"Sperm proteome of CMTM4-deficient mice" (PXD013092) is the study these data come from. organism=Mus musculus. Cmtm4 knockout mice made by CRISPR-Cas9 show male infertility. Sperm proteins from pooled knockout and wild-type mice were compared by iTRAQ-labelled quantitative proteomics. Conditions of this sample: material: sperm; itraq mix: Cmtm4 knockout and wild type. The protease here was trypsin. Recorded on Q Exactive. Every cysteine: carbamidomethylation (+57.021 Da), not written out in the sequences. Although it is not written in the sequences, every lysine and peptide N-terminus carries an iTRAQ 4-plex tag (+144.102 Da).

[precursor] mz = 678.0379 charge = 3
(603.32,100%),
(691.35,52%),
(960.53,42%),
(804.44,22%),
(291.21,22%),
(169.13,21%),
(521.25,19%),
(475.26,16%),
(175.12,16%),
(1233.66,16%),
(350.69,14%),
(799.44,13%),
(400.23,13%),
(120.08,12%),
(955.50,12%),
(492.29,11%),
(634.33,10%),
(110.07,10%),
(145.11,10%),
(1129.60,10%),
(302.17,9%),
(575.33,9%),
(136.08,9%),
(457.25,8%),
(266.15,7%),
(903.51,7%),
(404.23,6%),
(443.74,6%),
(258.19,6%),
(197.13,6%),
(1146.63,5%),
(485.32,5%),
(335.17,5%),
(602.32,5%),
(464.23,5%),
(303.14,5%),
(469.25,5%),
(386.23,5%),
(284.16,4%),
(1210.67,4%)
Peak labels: 175.12: y1 +R | 464.23: y4 +TMG | 521.25: y5 +G | 634.33: y6 +L | 691.35: y7 +G | 804.44: y8 +L | 903.51: y9 +V | 960.53: y10 +G | 1146.63: y12 +SV | 1233.66: y13 +S | 404.23: b3 +TAS | 475.26: b4 +A | 603.32: b5 +Q | 799.44: b7 +PV | 1129.60: b11 | 443.74: y9-NH3(2+) | 457.25: b4-H2O | 955.50: b9-H2O | 575.33: a5 | 169.13: internal PV-CO | 197.13: internal PV | 266.15: internal PVS-H2O | 284.16: internal PVS | 145.11: tag ion
Suggested sequence: TASAQPVSSVGVLGLGTMGR
Assignment confidence: secure, 99%
Alternatives: nothing close
Modified residues: only the fixed ones; Explained intensity: 75%; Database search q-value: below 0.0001; Protein: Peroxisomal bifunctional enzyme (Ehhadh, Q9DBM2); Order not shown by the fragments: T1-S3, P6-V7, S9-V10, T17-G19